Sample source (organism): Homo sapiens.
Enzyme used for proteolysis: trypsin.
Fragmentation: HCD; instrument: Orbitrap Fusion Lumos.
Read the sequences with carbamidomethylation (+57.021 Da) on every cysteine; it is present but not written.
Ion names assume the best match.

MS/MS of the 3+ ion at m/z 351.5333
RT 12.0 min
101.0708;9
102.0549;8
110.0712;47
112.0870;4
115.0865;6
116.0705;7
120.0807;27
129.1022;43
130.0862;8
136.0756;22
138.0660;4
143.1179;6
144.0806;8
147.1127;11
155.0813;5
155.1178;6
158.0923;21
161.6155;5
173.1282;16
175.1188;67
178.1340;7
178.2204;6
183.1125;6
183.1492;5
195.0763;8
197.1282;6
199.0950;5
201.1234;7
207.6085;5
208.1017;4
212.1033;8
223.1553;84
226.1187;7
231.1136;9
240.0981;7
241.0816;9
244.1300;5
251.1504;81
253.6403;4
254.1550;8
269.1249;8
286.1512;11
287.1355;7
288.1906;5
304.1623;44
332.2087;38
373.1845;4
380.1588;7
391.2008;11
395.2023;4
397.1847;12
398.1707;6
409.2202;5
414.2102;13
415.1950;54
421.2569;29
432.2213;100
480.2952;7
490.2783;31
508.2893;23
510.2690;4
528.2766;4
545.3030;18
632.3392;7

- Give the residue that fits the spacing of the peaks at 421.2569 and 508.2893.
  Delta = 87.0324; match: serine (S) (residue mass 87.0320).

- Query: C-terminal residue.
  Arginine (R).

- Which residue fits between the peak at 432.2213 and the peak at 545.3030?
  Between the peaks lies a gap of 113.0817, matching leucine or isoleucine (L/I), for which the residue mass is 113.0841.

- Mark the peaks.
  175.1188  y1
304.1623  y2
432.2213  y3
545.3030  y4
632.3392  y5
251.1504  b2
421.2569  b4
508.2893  b5
158.0923  y1-NH3
286.1512  y2-H2O
287.1355  y2-NH3
414.2102  y3-H2O
415.1950  y3-NH3
207.6085  y3-H2O 2+
208.1017  y3-NH3 2+
528.2766  y4-NH3
332.2087  b3-H2O
490.2783  b5-H2O
223.1553  a2
480.2952  a5
173.1282  internal SL-CO
183.1125  internal SL-H2O
201.1234  internal SL
101.0708  Q immonium
102.0549  E immonium
110.0712  H immonium
112.0870  R-NH3 immonium

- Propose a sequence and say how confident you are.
  HIVASLQER, 0.99